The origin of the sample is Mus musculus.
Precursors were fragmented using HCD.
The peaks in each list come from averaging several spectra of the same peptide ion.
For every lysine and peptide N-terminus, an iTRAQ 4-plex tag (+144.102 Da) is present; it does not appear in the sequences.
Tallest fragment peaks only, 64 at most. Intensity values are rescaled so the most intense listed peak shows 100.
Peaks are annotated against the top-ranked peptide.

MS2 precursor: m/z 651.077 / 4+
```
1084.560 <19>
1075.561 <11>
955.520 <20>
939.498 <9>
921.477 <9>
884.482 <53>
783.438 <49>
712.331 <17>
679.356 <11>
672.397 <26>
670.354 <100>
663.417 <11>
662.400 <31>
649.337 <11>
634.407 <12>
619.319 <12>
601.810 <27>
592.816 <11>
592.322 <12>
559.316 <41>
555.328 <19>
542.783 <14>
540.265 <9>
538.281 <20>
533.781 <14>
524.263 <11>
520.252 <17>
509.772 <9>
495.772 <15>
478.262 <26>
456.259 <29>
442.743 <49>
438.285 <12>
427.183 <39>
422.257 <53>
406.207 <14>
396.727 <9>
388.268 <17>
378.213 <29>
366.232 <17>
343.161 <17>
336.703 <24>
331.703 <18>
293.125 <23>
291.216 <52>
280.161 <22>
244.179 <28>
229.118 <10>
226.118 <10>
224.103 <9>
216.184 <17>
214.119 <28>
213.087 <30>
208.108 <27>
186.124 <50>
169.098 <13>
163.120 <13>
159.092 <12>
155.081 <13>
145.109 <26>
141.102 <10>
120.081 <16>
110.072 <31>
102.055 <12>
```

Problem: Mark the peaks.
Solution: 102.055 imm. E, 110.072 imm. H, 141.102 int. AP-CO, 145.109 whole tag, 155.081 int. PG, 169.098 int. AP, 186.124 int. NV-CO, 213.087 int. PD, 214.119 int. NV, 216.184 a1, 229.118 int. DI, 244.179 b1, 280.161 y3 2+, 291.216 y1, 336.703 y4 2+, 343.161 int. NVE, 422.257 y2, 427.183 int. PDVD, 442.743 y6 2+, 456.259 b3, 478.262 y7 2+, 533.781 y8-H2O 2+, 540.265 int. PDVDI, 542.783 y8 2+, 555.328 b4, 559.316 y3, 592.322 y9 2+, 592.816 y9 2+ 13C, 649.337 y10 2+, 670.354 b5, 672.397 y4, 783.438 b6, 884.482 y6, 939.498 b8-H3PO4, 955.520 y7, 1084.560 y8

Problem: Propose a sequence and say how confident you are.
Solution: VPDVDISS[Phospho]PGINVEAPDIHMK
Probability correct: 90%
Competing matches: VPDVDIS[Phospho]SPGINVEAPDIHMK 10%

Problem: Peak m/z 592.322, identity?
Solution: m/z 592.322 corresponds to y9 2+, i.e. the last 9 residues (VEAPDIHMK), charge 2+.

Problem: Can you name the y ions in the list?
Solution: y1, y2, y3, y4, y6, y7, y8, y9 and y10.